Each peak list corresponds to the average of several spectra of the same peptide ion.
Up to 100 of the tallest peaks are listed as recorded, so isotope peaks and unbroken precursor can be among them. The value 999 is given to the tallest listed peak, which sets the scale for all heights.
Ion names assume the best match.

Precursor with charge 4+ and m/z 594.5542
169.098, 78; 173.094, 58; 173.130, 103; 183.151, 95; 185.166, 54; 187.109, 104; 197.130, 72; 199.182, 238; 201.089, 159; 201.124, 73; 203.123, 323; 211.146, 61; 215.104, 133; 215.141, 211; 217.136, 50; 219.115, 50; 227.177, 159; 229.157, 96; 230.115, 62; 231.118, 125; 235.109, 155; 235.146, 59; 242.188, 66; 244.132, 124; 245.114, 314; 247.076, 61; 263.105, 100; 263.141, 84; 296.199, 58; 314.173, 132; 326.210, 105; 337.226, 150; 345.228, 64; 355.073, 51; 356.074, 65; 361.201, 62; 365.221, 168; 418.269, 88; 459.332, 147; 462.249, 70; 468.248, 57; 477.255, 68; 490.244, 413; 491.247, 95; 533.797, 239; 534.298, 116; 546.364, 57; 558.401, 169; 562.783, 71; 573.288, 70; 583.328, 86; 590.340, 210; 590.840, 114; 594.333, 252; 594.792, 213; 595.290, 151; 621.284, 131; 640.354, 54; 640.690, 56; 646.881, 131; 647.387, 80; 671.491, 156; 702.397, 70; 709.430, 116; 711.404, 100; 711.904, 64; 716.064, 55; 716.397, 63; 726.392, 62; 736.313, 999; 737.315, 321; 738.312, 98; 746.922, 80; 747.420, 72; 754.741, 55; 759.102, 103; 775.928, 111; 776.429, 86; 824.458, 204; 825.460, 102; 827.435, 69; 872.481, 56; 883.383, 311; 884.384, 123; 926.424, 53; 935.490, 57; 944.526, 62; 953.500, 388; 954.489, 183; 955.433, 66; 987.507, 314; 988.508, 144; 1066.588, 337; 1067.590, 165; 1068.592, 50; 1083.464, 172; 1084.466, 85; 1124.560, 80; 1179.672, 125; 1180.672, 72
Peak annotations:
| m/z | ion |
|---|---|
| 201.124 | y4-NH3^2 |
| 242.188 | y2-H2O |
| 314.173 | int. AEL |
| 361.201 | b3 |
| 418.269 | y4 |
| 462.249 | a4 |
| 468.248 | y8-H2O^2 |
| 477.255 | y8^2 |
| 490.244 | b4 |
| 491.247 | b4+i |
| 533.797 | y9^2 |
| 534.298 | y9^2+i |
| 546.364 | y5 |
| 590.340 | y10^2 |
| 590.840 | y10^2+i |
| 621.284 | b5 |
| 646.881 | y11^2 |
| 647.387 | y11^2+i |
| 702.397 | y12-H2O^2 |
| 709.430 | y6 |
| 711.404 | y12^2 |
| 711.904 | y12^2+i |
| 736.313 | b6 |
| 737.315 | b6+i |
| 738.312 | b6+2i |
| 746.922 | y13^2 |
| 747.420 | y13^2+i |
| 824.458 | y7 |
| 825.460 | y7+i |
| 883.383 | b7 |
| 884.384 | b7+i |
| 935.490 | y8-H2O |
| 953.500 | y8 |
| 954.489 | y8+i |
| 1066.588 | y9 |
| 1067.590 | y9+i |
| 1068.592 | y9+2i |
| 1083.464 | b9 |
| 1084.466 | b9+i |
| 1179.672 | y10 |
| 1180.672 | y10+i |
Interpretation: RGFEMDFAELLLEDYKASLK (prob. 99%)
Modified residues: none
Explained intensity: 50%

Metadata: The sample is from Escherichia coli. Fragmentation method: HCD.